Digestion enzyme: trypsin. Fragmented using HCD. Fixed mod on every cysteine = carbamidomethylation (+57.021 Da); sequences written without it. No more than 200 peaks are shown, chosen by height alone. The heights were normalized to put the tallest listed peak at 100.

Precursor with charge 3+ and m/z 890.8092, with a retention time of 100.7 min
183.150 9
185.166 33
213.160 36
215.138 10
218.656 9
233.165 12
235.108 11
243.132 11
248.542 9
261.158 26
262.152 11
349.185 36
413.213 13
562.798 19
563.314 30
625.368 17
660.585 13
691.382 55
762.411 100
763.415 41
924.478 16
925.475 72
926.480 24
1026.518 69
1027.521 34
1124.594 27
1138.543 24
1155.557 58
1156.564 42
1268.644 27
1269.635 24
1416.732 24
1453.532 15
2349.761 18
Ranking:
- LVAGGGAVETSLSLFLETYAQTLSSR (prob. 90%)
Elemental formula: C118H192N30O40
Calculated monoisotopic mass: 2669.3912 Da
Error: +5.4 ppm
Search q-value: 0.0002
Measured neutral mass: 2669.406 Da
Residues whose order the peaks leave open: L1-V2, A3-V8, E9-F15, T22-L23, S25-R26
Labelled peaks: a2 185.166, b2 213.160, TL internal 215.138, LF-CO internal 233.165, YA internal 235.108, LE internal 243.132, LF internal 261.158, y2 262.152, y3 349.185, y5 563.314, b8 625.368, y6 691.382, y7 762.411, y7 13C 763.415, b11-H2O 924.478, y8 925.475, y8 13C 926.480, y9 1026.518, y9 13C 1027.521, b13-H2O 1124.594, y10-NH3 1138.543, y10 1155.557, y10 13C 1156.564, y11 1268.644